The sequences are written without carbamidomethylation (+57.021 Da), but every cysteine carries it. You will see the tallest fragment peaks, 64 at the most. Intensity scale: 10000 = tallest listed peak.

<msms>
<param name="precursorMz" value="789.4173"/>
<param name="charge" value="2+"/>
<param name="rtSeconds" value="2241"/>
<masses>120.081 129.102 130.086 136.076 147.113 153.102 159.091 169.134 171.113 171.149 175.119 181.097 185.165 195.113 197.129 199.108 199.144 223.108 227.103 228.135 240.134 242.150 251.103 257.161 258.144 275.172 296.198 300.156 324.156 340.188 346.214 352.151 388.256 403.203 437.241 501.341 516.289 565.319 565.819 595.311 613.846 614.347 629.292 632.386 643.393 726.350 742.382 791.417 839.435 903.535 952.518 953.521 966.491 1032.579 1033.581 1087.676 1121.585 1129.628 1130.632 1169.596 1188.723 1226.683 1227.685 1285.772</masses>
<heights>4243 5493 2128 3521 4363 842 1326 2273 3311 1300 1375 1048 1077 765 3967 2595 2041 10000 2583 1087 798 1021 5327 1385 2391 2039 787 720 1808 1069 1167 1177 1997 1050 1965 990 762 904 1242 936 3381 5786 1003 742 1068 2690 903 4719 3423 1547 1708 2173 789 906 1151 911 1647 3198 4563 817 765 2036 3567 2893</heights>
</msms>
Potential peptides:
* SYTPPEISAMILQK [99%]
Modifications: none; Chemical formula: C71H116N16O22S; Calculated mass: 1576.8171 Da; Matched intensity: 46%; Precursor neutral mass: 1576.820 Da; Residues the ladder does not order: S1-Y2, I7-A9
Matched peaks:
129.102	y1-18
130.086	y1-17
136.076	imm(Y)
147.113	y1
223.108	a2
251.103	b2
257.161	y2-18
258.144	y2-17
275.172	y2
324.156	a3
340.188	PEI internal
352.151	b3
388.256	y3
403.203	ISAM internal
437.241	PPEI internal
501.341	y4
565.319	y10(2+)
565.819	y10(2+) isotope
595.311	PPEISA internal
613.846	y11(2+)
632.386	y5
903.535	y8
1032.579	y9
1033.581	y9 isotope
1129.628	y10
1226.683	y11

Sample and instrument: Digestion enzyme: trypsin. Fragmentation: HCD; instrument: Q Exactive HF.